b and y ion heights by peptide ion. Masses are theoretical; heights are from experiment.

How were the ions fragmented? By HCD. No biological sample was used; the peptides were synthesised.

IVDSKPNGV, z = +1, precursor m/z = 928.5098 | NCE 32
213.160 | 54 b2; 289.151 | 12 y3; 328.187 | 62 b3; 386.203 | 100 y4; 415.219 | 71 b4; 514.298 | 24 y5; 543.314 | 54 b5; 601.330 | 40 y6; 640.366 | 14 b6; 716.357 | 21 y7;
754.409 | 10 b7; 815.426 | 8 y8

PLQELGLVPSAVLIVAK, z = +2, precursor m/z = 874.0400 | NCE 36
147.113 | 12 y1; 211.144 | 46 b2; 218.150 | 28 y2; 317.218 | 28 y3; 339.203 | 100 b3; 430.302 | 28 y4; 468.245 | 51 b4; 543.386 | 29 y5; 642.455 | 10 y6; 713.492 | 6 y7;
751.435 | 37 b7; 800.524 | 3 y8; 850.503 | 50 b8; 897.577 | 86 y9; 996.645 | 20 y10; 1105.625 | 9 b11; 1109.729 | 6 y11; 1166.751 | 28 y12; 1204.694 | 5 b12; 1279.835 | 9 y13;
1408.877 | 4 y14

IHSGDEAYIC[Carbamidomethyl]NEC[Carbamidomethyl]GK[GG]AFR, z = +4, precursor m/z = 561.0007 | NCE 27
175.119 | 13 y1; 251.150 | 12 b2; 320.140 | 5 b6²⁺; 322.187 | 10 y2; 355.659 | 6 b7²⁺; 393.224 | 22 y3; 419.182 | 4 y9³⁺; 426.711 | 4 y6²⁺; 437.190 | 7 b8²⁺; 456.876 | 15 y10³⁺;
491.232 | 3 y7²⁺; 510.231 | 10 b5; 511.231 | 14 y11³⁺; 548.254 | 13 y8²⁺; 628.269 | 100 y9²⁺; 639.273 | 48 b6; 684.811 | 60 y10²⁺; 692.384 | 15 y5; 710.310 | 90 b7; 766.343 | 23 y11²⁺;
852.414 | 21 y6; 873.374 | 42 b8; 981.457 | 14 y7; 986.458 | 4 b9; 1095.500 | 15 y8; 1255.531 | 5 y9

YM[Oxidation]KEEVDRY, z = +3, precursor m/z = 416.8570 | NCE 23
276.642 | 3 y4²⁺; 311.106 | 3 b2; 338.182 | 3 y2; 349.147 | 10 b5²⁺; 398.681 | 7 b6²⁺; 453.209 | 41 y3; 469.733 | 34 y7²⁺; 534.245 | 10 b8²⁺; 543.250 | 100 y8²⁺; 552.278 | 24 y4;
681.320 | 7 y5; 697.286 | 7 b5

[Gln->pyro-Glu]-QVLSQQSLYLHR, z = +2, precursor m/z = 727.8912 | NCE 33
175.119 | 81 y1; 312.178 | 56 y2; 324.192 | 42 b3; 411.224 | 26 b4; 425.262 | 50 y3; 539.282 | 10 b5; 566.299 | 21 y9²⁺; 588.325 | 64 y4; 667.341 | 15 b6; 701.409 | 35 y5;
754.373 | 8 b7; 788.441 | 100 y6; 916.500 | 75 y7; 1044.558 | 29 y8; 1131.591 | 32 y9